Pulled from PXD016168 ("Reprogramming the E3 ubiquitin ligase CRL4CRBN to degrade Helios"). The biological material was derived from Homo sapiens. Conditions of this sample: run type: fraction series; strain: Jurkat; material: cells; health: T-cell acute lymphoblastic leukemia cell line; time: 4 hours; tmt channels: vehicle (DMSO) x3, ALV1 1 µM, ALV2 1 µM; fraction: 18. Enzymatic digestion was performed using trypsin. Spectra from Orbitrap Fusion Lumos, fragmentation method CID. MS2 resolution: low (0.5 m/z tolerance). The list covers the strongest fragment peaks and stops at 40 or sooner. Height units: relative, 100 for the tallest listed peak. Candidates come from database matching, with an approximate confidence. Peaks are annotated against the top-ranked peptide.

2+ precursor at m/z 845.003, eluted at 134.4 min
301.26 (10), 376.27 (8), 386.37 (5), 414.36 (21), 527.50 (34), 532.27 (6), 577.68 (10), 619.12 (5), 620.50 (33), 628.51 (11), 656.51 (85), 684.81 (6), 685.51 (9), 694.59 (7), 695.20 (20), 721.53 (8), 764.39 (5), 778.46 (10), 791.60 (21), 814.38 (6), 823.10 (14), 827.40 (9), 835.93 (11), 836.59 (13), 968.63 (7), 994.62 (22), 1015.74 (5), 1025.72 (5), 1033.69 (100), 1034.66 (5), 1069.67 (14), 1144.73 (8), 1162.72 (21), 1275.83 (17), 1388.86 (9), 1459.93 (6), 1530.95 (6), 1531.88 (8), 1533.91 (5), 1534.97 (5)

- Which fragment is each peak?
  y1 (376.27); y3 (620.50); y4 (721.53); y7 (1033.69); y8 (1162.72); y9 (1275.83); y10 (1388.86); y10++ (695.20); b1 (301.26); b2 (414.36); b3 (527.50); b4 (656.51); b7 (968.63); b8 (1069.67); y7-H2O (1015.74); y8-H2O (1144.73); a2 (386.37); a4 (628.51); parent-H2O++ (835.93); y7 M+1 (1034.66)

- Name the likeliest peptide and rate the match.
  {"(+229.16)-ALLEPTNTPFK(+229.16)": "high, 99%"}